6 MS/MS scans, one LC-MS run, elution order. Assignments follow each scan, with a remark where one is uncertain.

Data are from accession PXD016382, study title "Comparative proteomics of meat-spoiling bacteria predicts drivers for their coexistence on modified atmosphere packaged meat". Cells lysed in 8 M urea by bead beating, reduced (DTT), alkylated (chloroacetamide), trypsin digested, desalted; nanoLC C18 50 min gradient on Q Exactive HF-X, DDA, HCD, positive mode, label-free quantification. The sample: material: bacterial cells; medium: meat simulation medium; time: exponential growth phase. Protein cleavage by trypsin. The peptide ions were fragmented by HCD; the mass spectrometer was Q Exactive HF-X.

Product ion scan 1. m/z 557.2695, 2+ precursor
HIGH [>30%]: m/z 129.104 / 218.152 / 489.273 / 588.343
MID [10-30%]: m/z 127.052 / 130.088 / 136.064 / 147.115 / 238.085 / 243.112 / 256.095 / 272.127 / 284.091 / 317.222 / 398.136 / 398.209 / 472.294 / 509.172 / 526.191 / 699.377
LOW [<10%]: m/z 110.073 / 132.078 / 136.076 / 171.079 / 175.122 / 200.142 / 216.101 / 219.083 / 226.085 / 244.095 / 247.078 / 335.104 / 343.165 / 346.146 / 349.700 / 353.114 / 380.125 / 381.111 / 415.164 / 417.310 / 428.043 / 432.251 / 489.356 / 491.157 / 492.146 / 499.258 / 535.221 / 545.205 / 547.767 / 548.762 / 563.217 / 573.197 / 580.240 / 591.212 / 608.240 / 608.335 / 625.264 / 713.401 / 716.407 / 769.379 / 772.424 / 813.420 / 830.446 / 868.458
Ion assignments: 147.115 y1 +K, 218.152 y2 +A, 317.222 y3 +V, 432.251 y4 +D, 489.273 y5 +G, 588.343 y6 +V, 716.407 y7 +Q, 830.446 y8 +N, 284.091 b3 +N[Ammonia-loss]GE, 398.136 b4 +N, 526.191 b5 +Q, 625.264 b6 +V, 129.104 y1-18, 130.088 y1-17, 200.142 y2-18, 699.377 y7-17, 349.700 y7-18^2, 813.420 y8-17, 380.125 b4-18, 381.111 b4-17, 509.172 b5-17, 608.240 b6-17, 127.052 a2, 256.095 a3, 216.101 internal EN-28, 226.085 internal EN-18, 243.112 internal NQ, 244.095 internal EN, 272.127 internal VGD, 343.165 internal GDVA
Peptide: N[Ammonia-loss]GENQVGDVAK 70%; something unlisted 30%

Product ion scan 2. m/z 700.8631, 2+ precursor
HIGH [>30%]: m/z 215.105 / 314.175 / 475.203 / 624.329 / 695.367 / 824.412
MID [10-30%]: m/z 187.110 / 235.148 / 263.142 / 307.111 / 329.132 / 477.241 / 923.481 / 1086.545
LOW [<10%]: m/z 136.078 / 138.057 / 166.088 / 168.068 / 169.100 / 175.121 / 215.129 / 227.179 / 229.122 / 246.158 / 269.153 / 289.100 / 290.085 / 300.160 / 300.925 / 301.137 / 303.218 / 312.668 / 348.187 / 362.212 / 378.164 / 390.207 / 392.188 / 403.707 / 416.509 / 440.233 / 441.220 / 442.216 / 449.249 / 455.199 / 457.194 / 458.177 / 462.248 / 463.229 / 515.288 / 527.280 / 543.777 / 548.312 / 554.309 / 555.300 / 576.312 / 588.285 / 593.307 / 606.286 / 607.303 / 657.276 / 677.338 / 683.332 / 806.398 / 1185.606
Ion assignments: 175.121 y1 +R, 246.158 y2 +A, 527.280 y5 +SGH, 624.329 y6 +P, 312.668 y6^2, 695.367 y7 +A, 348.187 y7^2, 824.412 y8 +E, 923.481 y9 +V, 462.248 y9^2, 1086.545 y10 +Y, 543.777 y10^2, 1185.606 y11 +V, 593.307 y11^2, 215.105 b2 +DV, 314.175 b3 +V, 477.241 b4 +Y, 576.312 b5 +V, 607.303 y6-17, 806.398 y8-18, 403.707 y8-18^2, 187.110 a2, 548.312 a5, 169.100 internal AP, 229.122 internal VE, 235.148 internal VY-28, 263.142 internal VY, 300.160 internal VEA, 362.212 internal VVY, 392.188 internal YVE, 136.078 imm Y
Peptide: DVVYVEAPSGHAR with an M+1 precursor 99%
Chemical formula: C61H94N18O20

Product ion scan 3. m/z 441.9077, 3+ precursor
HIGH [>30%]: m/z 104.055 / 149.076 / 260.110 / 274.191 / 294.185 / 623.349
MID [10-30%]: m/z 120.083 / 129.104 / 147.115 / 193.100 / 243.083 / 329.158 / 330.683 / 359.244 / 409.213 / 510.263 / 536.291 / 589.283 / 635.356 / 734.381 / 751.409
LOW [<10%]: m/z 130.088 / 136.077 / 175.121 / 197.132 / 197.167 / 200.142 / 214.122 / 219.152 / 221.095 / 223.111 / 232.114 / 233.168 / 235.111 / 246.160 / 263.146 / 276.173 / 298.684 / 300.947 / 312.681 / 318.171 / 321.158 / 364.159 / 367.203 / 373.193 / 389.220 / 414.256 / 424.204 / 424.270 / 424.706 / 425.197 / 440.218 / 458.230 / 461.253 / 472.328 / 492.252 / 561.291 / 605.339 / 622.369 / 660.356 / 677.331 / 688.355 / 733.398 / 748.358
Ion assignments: 175.121 y1 +R, 274.191 y2 +V, 389.220 y3 +D, 536.291 y4 +F, 635.356 y5 +V, 589.283 b5, 688.355 b6 +V, 561.291 a5, 660.356 a6, 104.055 imm M, 120.083 imm F
Peptide: LRDM[Oxidation]GVVFDVR with an M+1 precursor 99%
Chemical formula: C57H95N17O17S

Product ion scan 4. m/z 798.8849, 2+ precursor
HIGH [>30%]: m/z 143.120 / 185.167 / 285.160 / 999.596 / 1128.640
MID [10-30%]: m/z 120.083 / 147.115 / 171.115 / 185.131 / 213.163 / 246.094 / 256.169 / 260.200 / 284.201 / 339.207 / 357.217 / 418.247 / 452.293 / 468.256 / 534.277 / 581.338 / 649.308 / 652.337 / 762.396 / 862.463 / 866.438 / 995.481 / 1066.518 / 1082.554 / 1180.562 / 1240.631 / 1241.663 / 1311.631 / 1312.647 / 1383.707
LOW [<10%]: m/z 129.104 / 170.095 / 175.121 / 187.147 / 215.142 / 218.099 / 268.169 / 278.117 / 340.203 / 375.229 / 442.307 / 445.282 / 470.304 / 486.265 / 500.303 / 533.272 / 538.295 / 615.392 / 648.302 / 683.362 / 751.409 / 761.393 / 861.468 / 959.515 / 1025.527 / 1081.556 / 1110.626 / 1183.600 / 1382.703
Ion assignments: 147.115 y1 +K, 260.200 y2 +I, 375.229 y3 +D, 538.295 y4 +Y, 652.337 y5 +N, 751.409 y6 +V, 866.438 y7 +D, 995.481 y8 +E, 1066.518 y9 +A, 1180.562 y10 +N, 171.115 b2 +GI, 285.160 b3 +N, 129.104 y1-18, 357.217 y3-18, 143.120 a2
Peptide: GINMNAEDVNYDIK with an M+1 precursor 99%
Chemical formula: C67H106N18O25S

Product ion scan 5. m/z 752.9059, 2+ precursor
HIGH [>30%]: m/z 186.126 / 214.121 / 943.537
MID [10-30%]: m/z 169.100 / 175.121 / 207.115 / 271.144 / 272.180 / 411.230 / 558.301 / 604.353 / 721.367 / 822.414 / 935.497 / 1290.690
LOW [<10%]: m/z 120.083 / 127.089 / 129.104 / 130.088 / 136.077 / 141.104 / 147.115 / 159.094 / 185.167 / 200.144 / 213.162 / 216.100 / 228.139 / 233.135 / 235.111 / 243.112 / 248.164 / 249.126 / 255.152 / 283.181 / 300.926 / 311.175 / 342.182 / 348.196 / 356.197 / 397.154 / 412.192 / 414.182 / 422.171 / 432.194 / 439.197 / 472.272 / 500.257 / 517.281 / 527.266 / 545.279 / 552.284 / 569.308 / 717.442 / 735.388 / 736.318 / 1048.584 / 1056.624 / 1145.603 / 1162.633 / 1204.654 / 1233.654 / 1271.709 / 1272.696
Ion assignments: 147.115 y1 +K, 248.164 y2 +T, 411.230 y3 +Y, 558.301 y4 +F, 721.367 y5 +Y, 822.414 y6 +T, 935.497 y7 +I, 1048.584 y8 +L, 1162.633 y9 +N, 1290.690 y11 +GA, 214.121 b2 +NV, 271.144 b3 +G, 342.182 b4 +A, 569.308 b6 +NL, 129.104 y1-18, 130.088 y1-17, 1145.603 y9-17, 439.197 b5-17, 552.284 b6-17, 186.126 a2, 200.144 internal NL-28, 228.139 internal NL, 243.112 internal GAN, 356.197 internal GANL, 412.192 internal TYF, 120.083 imm F, 136.077 imm Y
Peptide: NVGANLITYFYTK with an M+1 precursor 99%
Chemical formula: C71H106N16O20

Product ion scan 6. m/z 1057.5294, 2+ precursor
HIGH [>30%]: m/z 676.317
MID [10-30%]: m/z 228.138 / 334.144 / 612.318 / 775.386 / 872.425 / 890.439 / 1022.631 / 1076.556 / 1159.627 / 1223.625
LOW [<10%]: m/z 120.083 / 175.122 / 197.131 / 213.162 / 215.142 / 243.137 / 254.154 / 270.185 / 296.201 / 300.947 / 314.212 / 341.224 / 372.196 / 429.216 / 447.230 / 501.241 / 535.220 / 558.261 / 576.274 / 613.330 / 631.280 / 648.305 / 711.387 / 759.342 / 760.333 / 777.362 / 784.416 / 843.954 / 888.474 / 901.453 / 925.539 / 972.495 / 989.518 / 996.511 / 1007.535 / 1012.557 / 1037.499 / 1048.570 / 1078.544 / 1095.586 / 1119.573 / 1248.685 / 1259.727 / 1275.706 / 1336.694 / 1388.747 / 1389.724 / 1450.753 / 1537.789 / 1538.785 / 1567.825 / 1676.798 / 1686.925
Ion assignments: 175.122 y1 +R, 676.317 y5, 775.386 y6 +V, 888.474 y7 +I, 989.518 y8 +T, 1076.556 y9 +S, 1223.625 y10 +F, 612.318 y10^2, 1450.753 y12 +NI, 1537.789 y13 +S, 243.137 b2 +EI, 447.230 b4 +FG, 576.274 b5 +E, 890.439 b8 +SNI, 1037.499 b9 +F, 711.387 y6-64, 972.495 y8-17, 1012.557 y9-64, 1159.627 y10-64, 372.196 b3-18, 429.216 b4-18, 558.261 b5-18, 759.342 b7-18, 760.333 b7-17, 872.425 b8-18, 215.142 a2, 197.131 internal VP, 213.162 internal IV, 228.138 internal NI, 296.201 internal TIV-18, 314.212 internal TIV, 334.144 internal FGE, 120.083 imm F, 1538.785 y13 isotope
Peptide: EIFGESNIFSTIVPQM[Oxidation]ER with an M+1 precursor 98%
Chemical formula: C93H145N23O31S